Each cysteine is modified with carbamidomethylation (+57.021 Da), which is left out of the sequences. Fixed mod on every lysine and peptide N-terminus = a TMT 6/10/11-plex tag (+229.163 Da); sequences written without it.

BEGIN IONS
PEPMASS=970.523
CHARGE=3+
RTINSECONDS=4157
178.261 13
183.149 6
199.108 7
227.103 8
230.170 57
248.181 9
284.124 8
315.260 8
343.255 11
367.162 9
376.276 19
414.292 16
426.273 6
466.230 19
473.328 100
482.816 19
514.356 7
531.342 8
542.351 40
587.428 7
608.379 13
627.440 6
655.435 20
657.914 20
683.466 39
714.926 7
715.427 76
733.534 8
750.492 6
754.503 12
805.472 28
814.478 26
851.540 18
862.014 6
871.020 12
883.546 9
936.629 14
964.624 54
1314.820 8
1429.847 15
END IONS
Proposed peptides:
1. IAQIPFCGEIDCEDWIKK | 0.90
PTMs: only the fixed ones; Chemical formula: C123[13C]12H212N27[15N]3O36S2; Monoisotopic mass: 2908.5436 Da; Intensity explained: 25%; Backbone bonds with an ion: 6 of 17; Residues the ladder does not order: P5-I16
Matched peaks: 230.170 [tag ion], 315.260 [a1], 343.255 [b1], 376.276 [y1], 414.292 [b2], 514.356 [a3], 542.351 [b3], 627.440 [a4], 655.435 [b4], 733.534 [y2]
Apparently also in the isolation window: KYTLPPGVDPTLVSSSLSPEGTLTVEAPLPK (4+), giving 473.328 [y2], 683.466 [y4], 750.492 [b2], 754.503 [y5], 851.540 [b3], 883.546 [y6], 964.624 [b4], 1314.820 [b8], 1429.847 [b9]

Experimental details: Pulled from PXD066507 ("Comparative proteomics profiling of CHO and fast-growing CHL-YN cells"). This one is from Cricetulus griseus. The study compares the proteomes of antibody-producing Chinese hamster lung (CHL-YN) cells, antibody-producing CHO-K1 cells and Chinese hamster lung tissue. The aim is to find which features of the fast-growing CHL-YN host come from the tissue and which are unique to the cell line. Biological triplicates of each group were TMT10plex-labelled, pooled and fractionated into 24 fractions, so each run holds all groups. The digesting enzyme was trypsin. Tandem mass spectra were obtained on Orbitrap Fusion Lumos by means of HCD fragmentation.